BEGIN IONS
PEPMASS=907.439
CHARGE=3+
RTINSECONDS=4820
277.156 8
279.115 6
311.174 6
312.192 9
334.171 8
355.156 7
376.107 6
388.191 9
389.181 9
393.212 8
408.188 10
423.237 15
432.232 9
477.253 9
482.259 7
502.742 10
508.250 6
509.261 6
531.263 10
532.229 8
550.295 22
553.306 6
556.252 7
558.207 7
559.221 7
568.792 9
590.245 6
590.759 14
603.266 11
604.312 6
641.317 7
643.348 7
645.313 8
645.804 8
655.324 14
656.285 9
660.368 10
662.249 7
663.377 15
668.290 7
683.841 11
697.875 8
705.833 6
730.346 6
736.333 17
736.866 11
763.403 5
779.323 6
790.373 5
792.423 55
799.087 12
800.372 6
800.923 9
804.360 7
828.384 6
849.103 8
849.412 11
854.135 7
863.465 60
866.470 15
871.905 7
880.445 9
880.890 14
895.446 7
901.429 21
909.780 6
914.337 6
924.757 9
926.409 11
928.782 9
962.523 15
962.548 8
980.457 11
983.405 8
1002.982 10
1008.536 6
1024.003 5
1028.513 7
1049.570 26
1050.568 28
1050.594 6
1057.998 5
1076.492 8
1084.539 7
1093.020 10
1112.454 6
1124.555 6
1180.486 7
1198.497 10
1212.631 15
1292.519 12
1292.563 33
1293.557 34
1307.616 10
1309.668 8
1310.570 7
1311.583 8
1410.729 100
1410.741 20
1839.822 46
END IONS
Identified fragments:
  1410.729 y13
  863.465 y8
  792.423 y7
  1839.822 b16-H2O
  1293.557 b11-NH3
  1292.563 b11-H2O
  1050.568 y10 isotope
  1049.570 y10
  550.295 y5
  901.429 parent-H2O+++
  423.237 y8-H2O++
  962.523 y9
  663.377 y6
  1212.631 y11
  1093.020 y20++
  312.192 int(LPT)
  432.232 y8++
  389.181 b3
  334.171 y3-NH3
  277.156 y2-NH3
  1311.583 b11 isotope
  1310.570 b11
  279.115 int(FM)
Candidates:
1) TTWFMEDAQSLPTYSVAEIQAGFK, probability 90%
PTMs: none; Calculated monoisotopic mass: 2719.2840 Da; Bonds covered: 10 of 23; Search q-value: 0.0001; Source protein: Cytochrome oxidase subunit III (BKM63_09295, A0A1J7CQC2); Species: Flavobacterium johnsoniae; Neutral mass: 2719.295 Da

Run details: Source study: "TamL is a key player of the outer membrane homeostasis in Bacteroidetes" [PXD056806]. The sample derives from Flavobacterium johnsoniae. Sample conditions: medium: CYE medium. Digestion enzyme: trypsin. These spectra were measured on timsTOF Pro.